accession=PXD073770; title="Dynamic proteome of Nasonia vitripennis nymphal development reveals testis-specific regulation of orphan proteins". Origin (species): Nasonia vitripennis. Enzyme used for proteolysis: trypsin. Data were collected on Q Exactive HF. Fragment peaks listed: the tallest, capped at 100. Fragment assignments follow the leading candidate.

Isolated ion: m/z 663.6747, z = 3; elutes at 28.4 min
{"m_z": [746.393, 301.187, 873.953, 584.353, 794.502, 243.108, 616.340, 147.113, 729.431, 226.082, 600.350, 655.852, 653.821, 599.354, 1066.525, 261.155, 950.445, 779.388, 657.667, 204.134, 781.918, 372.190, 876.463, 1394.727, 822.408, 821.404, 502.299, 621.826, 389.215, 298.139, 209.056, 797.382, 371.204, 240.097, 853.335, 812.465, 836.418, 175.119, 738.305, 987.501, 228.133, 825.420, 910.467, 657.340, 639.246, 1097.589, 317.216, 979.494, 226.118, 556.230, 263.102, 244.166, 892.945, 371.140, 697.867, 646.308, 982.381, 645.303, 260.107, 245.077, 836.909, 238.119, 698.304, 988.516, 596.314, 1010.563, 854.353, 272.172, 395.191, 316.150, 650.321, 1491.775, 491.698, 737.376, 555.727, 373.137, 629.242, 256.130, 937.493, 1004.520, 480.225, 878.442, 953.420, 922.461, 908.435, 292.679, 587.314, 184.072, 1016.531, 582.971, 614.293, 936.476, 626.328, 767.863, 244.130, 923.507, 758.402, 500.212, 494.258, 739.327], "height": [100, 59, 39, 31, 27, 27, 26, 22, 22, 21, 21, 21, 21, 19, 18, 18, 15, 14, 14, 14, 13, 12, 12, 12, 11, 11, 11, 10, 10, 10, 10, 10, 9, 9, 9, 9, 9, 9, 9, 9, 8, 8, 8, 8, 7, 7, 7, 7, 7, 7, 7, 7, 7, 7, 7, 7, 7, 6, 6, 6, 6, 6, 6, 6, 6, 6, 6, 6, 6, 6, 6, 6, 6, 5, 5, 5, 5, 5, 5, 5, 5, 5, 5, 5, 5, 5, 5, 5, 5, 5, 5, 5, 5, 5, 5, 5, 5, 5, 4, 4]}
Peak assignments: 175.12 is y1, 226.08 is b2-NH3, 238.12 is internal-PSA-H2O, 243.11 is b2, 256.13 is internal-PSA, 272.17 is y2, 292.68 is y5²⁺, 298.14 is internal-PAE, 395.19 is internal-PPAE, 480.23 is b5-H2O, 582.97 is y17³⁺, 584.35 is y5, 657.67 is p-H2O³⁺, 697.87 is y13²⁺, 746.39 is y14²⁺, 781.92 is y15²⁺, 825.42 is y16²⁺, 873.95 is y17²⁺, 1010.56 is y9, 1097.59 is y10, 1394.73 is y13, 1491.78 is y14
Putative peptide: NQPSAPPAESSEPIPSKPR
Match confidence: very high, 99%
Elemental formula: C85H137N25O30; Calculated mass: 1987.9963 Da; Share of listed intensity explained: 31%; Backbone bonds with an ion: 10 of 18; Order taken from the database: N1-Q2, P7-E9, S11-I14, P15-K17